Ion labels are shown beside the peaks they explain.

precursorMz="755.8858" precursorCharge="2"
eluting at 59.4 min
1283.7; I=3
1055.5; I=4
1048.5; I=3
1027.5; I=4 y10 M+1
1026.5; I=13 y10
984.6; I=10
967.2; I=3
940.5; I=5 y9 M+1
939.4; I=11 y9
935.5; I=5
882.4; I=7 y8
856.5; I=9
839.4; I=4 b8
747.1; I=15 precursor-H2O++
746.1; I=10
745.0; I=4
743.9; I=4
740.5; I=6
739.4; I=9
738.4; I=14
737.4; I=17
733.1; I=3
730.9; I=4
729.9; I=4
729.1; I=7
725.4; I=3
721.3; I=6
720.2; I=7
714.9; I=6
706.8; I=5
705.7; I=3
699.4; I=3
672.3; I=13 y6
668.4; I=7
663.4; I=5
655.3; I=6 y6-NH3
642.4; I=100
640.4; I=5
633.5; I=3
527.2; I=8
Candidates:
1. WNALSGPIPDDVAR	0.90
PTMs: none
Bonds covered: 4 of 13
Neutral mass: 1509.757 Da
Stretches of unproven order: W1-L4, P7-I8, P9-R14

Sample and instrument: Digestion: trypsin. The fragmentation method was CID. Fragments were measured at unit resolution, so match them within 0.5 m/z.